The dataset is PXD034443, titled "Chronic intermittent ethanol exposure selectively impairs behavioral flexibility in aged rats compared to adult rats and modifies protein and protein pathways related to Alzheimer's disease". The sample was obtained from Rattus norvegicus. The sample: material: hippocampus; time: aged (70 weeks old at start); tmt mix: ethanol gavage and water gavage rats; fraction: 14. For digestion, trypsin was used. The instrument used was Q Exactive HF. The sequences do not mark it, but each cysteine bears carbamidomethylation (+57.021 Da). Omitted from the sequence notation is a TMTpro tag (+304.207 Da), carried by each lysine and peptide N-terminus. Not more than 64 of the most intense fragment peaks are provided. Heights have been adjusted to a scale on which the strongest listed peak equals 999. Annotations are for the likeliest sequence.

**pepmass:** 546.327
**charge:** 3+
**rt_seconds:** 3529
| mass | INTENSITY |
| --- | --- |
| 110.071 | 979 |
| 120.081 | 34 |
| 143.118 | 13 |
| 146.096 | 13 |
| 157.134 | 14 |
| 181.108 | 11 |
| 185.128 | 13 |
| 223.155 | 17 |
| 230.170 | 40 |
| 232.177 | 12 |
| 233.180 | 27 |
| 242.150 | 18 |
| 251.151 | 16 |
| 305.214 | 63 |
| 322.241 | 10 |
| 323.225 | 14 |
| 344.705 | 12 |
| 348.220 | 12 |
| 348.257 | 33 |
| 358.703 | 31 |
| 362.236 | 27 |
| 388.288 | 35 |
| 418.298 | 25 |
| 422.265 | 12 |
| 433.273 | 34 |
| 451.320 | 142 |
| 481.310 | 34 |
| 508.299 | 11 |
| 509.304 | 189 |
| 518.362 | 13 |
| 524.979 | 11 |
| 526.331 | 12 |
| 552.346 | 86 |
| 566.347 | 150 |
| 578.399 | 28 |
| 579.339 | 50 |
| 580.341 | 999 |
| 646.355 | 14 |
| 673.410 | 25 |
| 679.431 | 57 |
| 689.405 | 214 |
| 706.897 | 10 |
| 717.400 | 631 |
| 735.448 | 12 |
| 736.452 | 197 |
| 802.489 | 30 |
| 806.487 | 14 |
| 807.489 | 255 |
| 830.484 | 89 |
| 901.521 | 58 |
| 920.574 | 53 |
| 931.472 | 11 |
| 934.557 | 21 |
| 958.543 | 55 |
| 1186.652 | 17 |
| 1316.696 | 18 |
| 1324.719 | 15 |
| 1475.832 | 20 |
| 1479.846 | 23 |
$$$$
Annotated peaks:
451.320: y1 +K
566.347: y2 +D
679.431: y3 +L
736.452: y4 +G
807.489: y5 +A
920.574: y6 +L
362.236: b1 +G
509.304: b2 +F
580.341: b3 +A
717.400: b4 +H
830.484: b5 +L
901.521: b6 +A
958.543: b7 +G
1186.652: b9 +LD
481.310: a2
552.346: a3
689.405: a4
802.489: a5
157.134: int. LA-CO
185.128: int. LA
223.155: int. HL-CO
242.150: int. LAG
251.151: int. HL
110.071: imm. H
120.081: imm. F
305.214: cleaved tag
Assignment: GFAHLAGLDK
Conf.: very strong, 99%
Modifications: only the fixed ones; Elemental formula: C63[13C]14H123N15[15N]4O19; Calculated monoisotopic mass: 1635.9594 Da; Share of listed intensity explained: 87%; Backbone bonds with an ion: 9 of 9; Protein's organism: Rattus norvegicus; Measured neutral mass: 1635.959 Da; Cleavage: one end was not made by the enzyme; Residues the ladder does not order: none